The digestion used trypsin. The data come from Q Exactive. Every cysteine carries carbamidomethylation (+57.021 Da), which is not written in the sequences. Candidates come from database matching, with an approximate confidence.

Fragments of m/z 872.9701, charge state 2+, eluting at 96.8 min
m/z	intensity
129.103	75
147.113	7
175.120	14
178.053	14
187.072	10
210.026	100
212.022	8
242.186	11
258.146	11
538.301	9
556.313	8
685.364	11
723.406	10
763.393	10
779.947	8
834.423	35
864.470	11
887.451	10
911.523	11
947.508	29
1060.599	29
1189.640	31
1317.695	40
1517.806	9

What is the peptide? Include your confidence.
GELKQELLATTADVEK
Certainty: 99%

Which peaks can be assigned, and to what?
y1-H2O = 129.103, y12 = 1317.695, y8 = 834.423, y11 = 1189.640, y9 = 947.508, y10 = 1060.599, internal-LK = 242.186, y2-H2O = 258.146, b6 = 685.364, prec-NH3 2+ = 864.470, b8 = 911.523, y7 = 763.393, y13 2+ = 723.406, b2 = 187.072, b5-H2O = 538.301, b5 = 556.313, y14 2+ = 779.947, y1 = 147.113

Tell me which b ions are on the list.
b2, b5, b6 and b8.

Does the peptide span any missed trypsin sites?
It contains 1, located after K4.